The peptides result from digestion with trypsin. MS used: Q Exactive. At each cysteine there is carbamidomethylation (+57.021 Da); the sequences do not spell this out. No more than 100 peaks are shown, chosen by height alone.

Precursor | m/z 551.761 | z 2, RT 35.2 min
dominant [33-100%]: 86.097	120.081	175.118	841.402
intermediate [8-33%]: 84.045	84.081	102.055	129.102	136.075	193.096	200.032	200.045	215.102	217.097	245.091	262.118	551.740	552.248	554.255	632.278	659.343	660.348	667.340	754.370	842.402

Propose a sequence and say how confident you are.
#1 FNSSITYDR (prob. 0.99)

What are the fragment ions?
86.097: imm L/I, 120.081: imm F, 136.075: imm Y, 175.118: y1, 245.091: b2-NH3, 262.118: b2, 554.255: y4, 667.340: y5, 754.370: y6, 841.402: y7, 842.402: y7 M+1

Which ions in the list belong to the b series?
b2.

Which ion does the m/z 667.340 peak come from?
At m/z 667.340: y5, corresponding to the last 5 residues (ITYDR), charge 1+.